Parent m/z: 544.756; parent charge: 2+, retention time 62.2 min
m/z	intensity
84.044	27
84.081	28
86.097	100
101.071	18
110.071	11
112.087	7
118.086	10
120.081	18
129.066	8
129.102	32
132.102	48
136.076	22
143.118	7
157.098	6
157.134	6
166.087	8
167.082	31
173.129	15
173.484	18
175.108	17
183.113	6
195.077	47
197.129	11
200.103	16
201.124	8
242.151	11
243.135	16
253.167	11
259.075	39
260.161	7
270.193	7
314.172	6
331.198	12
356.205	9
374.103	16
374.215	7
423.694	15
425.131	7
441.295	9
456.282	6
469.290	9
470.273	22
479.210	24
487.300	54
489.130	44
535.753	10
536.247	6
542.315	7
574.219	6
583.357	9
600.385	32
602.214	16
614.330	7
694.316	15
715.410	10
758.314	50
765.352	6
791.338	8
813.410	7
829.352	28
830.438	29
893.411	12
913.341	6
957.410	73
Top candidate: [Gln->pyro-Glu]-QM[Oxidation]DDLRAQI
Posterior probability: 0.99
Modifications: cyclisation to pyroglutamate on the N-terminus and oxidation on M2
Molecular formula: C44H73N13O17S
Bonds covered: 7 of 8
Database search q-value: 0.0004
From protein: Ubiquitin-conjugating enzyme E2 T (UBE2T, Q9NPD8)
Protein positions: 30-38
Observed mass: 1087.497 Da
Peaks accounted for: 86.097 is Imm-L/I, 957.410 is b8, 487.300 is y4, 758.314 is b6, 132.102 is y1, 195.077 is b2-CH4SO, 489.130 is b4, 259.075 is b2, 600.385 is y5, 830.438 is y7, 829.352 is b7, 84.044 is a1, 479.210 is b8 2+, 470.273 is y4-NH3, 101.071 is Imm-Q, 200.103 is internal-AQ, 374.103 is b3, 243.135 is y2-NH3, 602.214 is b5, 694.316 is b6-CH4SO, 331.198 is y3, 893.411 is b8-CH4SO, 242.151 is y2-H2O, 535.753 is p-H2O 2+, 715.410 is y6, 583.357 is y5-NH3, 469.290 is y4-H2O, 356.205 is internal-RAQ, 270.193 is internal-LR, 813.410 is y7-NH3, 260.161 is y2, 425.131 is b4-CH4SO, 112.087 is Imm-R-NH3, 536.247 is p-NH3 2+, 574.219 is a5, 765.352 is b7-CH4SO, 314.172 is y3-NH3

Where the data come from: The sample derives from Homo sapiens. Sample conditions: run type: fraction series; strain: SK-N-MC expressing HLA-A*02:01; material: cells; health: Ewing sarcoma; treatment: interferon gamma; dose: 100 IU/mL; time: 24 h; extract: HLA class I peptides (bb7.2 immunoprecipitation); fraction: 7. No protease was added before measurement. Spectra were acquired by HCD fragmentation; the instrument was Orbitrap Fusion.